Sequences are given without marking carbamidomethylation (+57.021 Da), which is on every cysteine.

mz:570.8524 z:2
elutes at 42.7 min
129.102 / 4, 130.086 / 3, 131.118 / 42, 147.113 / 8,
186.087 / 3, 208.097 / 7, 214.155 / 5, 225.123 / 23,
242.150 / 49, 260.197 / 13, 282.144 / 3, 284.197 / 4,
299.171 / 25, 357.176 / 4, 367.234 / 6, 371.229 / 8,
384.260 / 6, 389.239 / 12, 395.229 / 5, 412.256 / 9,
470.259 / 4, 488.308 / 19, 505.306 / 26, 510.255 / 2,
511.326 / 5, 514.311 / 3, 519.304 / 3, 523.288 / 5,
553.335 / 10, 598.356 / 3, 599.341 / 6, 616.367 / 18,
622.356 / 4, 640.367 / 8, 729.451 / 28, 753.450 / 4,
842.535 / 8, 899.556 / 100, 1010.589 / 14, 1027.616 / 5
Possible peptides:
* LQGLLQVELK	99%
Mods: none; Chemical formula: C52H93N13O15; Precursor mass error: -1.0 ppm; Matched intensity: 81%; Backbone bonds with an ion: 9 of 9; Neutral mass: 1139.690 Da
Peaks accounted for: 129.102 y1-H2O, 130.086 y1-NH3, 147.113 y1, 186.087 internal QG, 214.155 a2, 225.123 b2-NH3, 242.150 b2, 260.197 y2, 282.144 b3-NH3, 284.197 internal GLL, 299.171 b3, 357.176 internal QVE, 371.229 y3-H2O, 384.260 a4, 389.239 y3, 395.229 b4-NH3, 412.256 b4, 470.259 internal LQVE, 488.308 y4, 505.306 y9-H2O(2+), 514.311 y9(2+), 598.356 y5-H2O, 599.341 y5-NH3, 616.367 y5, 729.451 y6, 842.535 y7, 899.556 y8, 1010.589 y9-NH3, 1027.616 y9

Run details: Conditions of this sample: run type: standard. Precursors were fragmented using HCD. Sample: chemically synthesised peptides.